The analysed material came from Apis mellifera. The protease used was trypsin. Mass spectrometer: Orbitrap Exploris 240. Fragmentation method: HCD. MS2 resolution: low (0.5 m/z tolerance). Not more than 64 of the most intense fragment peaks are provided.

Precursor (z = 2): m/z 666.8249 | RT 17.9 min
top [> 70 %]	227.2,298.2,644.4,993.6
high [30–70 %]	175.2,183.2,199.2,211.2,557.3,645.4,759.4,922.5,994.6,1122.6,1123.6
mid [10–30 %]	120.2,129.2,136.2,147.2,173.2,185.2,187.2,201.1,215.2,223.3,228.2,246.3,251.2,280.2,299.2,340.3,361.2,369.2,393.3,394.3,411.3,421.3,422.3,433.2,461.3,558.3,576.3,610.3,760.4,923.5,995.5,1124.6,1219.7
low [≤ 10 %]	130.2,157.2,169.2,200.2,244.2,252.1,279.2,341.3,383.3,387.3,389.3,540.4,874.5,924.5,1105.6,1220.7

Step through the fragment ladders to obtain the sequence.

Precursor m/z = 666.8249, charge = 2+, neutral mass = 1331.635 Da.

From a start of water plus a proton (19.018), the y ions read from the C-terminal end:
y1 175.2: +156.2 = R
y? 361.2: +186.0 = a gap, perhaps W, or A + D, or E + G, or S + V
y? 557.3: +196.1 = a gap, perhaps P + V
y? 644.4: +87.1 = S
y? 759.4: +115.0 = D
y? 922.5: +163.1 = Y
y? 993.6: +71.1 = A
y? 1122.6: +129.0 = E
y? 1219.7: +97.1 = P
From: last y ion; to: whole peptide (MH+); difference: 112.9 = L/I

b ladder as read from the N-terminus, with a proton (1.007) as the base:
b2 211.2: +210.2 = a gap, perhaps L/I + P
b3 340.3: +129.1 = E
b4 411.3: +71.0 = A

Combined: LPEAYDS[gap 196.1][gap 186.0]R. These steps give only the mass of each gap. L stands for leucine or isoleucine, which have the same mass.

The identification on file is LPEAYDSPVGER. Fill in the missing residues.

- PV: calculated 196.121, observed 196.1
- GE: calculated 186.064, observed 186.0
The whole peptide comes to 1331.636 Da, against 1331.635 measured.

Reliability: 99%
Assignments: 136.2: Y immonium | 157.2: y(1)-H2O | 175.2: y(1) | 183.2: a(2) | 211.2: b(2) | 340.3: b(3) | 361.2: y(3) | 383.3: a(4) | 393.3: b(4)-H2O | 411.3: b(4) | 540.4: y(5)-NH3 | 557.3: y(5) | 558.3: y(5) 13C | 610.3: y(11)++ | 644.4: y(6) | 645.4: y(6) 13C | 759.4: y(7) | 760.4: y(7) 13C | 922.5: y(8) | 923.5: y(8) 13C | 993.6: y(9) | 994.6: y(9) 13C | 1105.6: y(10)-NH3 | 1122.6: y(10) | 1123.6: y(10) 13C | 1219.7: y(11) | 1220.7: y(11) 13C